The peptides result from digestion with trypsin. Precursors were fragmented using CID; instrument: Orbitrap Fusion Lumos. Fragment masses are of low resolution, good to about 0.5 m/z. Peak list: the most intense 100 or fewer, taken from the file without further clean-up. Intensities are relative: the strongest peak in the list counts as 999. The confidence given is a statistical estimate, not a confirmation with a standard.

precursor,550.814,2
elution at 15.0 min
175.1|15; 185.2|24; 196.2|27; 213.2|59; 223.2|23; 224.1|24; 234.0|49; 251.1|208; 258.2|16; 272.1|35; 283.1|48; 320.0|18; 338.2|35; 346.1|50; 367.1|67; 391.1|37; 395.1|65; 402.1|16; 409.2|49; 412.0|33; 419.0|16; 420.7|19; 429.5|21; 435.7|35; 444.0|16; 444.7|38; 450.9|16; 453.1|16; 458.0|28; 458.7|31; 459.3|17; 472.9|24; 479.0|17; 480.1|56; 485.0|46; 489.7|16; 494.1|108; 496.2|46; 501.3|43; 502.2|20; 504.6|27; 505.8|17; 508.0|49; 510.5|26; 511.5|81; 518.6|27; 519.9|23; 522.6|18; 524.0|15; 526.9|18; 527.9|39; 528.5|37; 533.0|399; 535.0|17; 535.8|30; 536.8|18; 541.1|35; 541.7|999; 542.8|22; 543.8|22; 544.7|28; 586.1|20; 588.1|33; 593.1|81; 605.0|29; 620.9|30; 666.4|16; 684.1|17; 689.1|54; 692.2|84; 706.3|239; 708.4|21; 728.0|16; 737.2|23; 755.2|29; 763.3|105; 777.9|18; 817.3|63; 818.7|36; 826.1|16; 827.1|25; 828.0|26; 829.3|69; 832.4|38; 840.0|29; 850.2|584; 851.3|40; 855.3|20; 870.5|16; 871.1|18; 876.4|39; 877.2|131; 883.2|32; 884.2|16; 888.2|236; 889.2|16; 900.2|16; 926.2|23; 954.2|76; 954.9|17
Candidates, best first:
  LHSAVIAYAR (prob. 0.99)
Modified residues: none
Elemental formula: C50H81N15O13
Calculated monoisotopic mass: 1099.6138 Da
Neutral mass: 1099.613 Da
Ions assigned: 480.1 = y4; 593.1 = y5 +I; 763.3 = y7 +AV; 850.2 = y8 +S; 494.1 = y9++ +H; 251.1 = b2 +LH; 508.0 = b5 +SAV; 855.3 = b8 +IAY; 692.2 = y6 or b7; 541.7 = parent-H2O++; 851.3 = y8 iso1